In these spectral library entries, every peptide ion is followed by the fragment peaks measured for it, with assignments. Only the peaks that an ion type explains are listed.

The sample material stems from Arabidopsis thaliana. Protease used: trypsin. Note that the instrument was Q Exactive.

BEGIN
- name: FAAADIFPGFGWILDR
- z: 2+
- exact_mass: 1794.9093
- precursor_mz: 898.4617
m/z          RA           Annotation
======================================
143.082      3.9          internal AA
159.092      2.5          imm. W
175.119      33.5         y1
187.072      2.9          internal AD
191.118      15.6         a2
199.181      5.3          internal IL-CO
219.113      37.2         b2
227.176      2.5          internal IL
233.165      2.6          internal IF-CO
245.130      4.4          internal FP
258.109      21.6         internal AAD
261.158      2.5          internal IF
290.150      23.5         b3
300.155      2.4          internal ADI
329.146      10.8         internal AAAD
359.173      5.0          internal PGFG
403.234      4.1          y3
458.204      3.9          b5-H2O
476.214      14.8         b5
545.255      7.4          internal PGFGW
658.338      4.7          internal PGFGWI
759.419      7.2          y6
963.514      8.1          y8
1043.538     6.9          y9-NH3
1060.561     100.0        y9
1207.629     43.1         y10
1320.708     13.1         y11
1435.742     11.7         y12
1506.778     3.6          b14
END
ID confidence: 99%